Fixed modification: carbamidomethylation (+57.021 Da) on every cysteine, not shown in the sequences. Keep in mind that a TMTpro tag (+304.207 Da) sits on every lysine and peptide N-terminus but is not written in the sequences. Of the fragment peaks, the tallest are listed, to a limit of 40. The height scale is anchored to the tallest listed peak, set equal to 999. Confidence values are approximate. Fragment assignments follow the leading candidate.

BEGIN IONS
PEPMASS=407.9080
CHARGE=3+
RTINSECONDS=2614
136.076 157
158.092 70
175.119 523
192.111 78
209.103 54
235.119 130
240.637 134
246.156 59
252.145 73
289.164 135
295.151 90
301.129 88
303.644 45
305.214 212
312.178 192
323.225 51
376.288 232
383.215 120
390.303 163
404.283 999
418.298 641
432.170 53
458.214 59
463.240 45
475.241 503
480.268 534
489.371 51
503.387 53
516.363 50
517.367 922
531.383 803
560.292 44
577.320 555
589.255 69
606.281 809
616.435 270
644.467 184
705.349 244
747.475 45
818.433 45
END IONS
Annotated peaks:
- Y immonium, 136.076
- y1-NH3, 158.092
- y1, 175.119
- y2-NH3, 295.151
- YH internal, 301.129
- y4++, 303.644
- intact tag, 305.214
- y2, 312.178
- a1, 376.288
- b1, 404.283
- MYH internal, 432.170
- y3-NH3, 458.214
- y3, 475.241
- a2, 489.371
- b2, 517.367
- y4-NH3, 589.255
- y4, 606.281
- b3, 616.435
- y5, 705.349
- b4, 747.475
- y6, 818.433
Assignment: VLVMYHR [99%]
Molecular formula: C50[13C]7H93N13[15N]2O12S
Calculated mass: 1220.7024 Da
Precursor error: -0.2 ppm
Explained intensity: 59%
Bond coverage: 6 of 6
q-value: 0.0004
From protein: Cullin-2 (Cul2, Q9D4H8)
Protein's organism: Mus musculus
Precursor neutral mass: 1220.702 Da
Termini: one end was not made by the enzyme
Stretches of unproven order: none

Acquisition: organism=Mus musculus. Sample details: extract: streptavidin-enriched biotinylated proteins; fraction: fraction 11. Protease used: trypsin. Precursors were fragmented using HCD.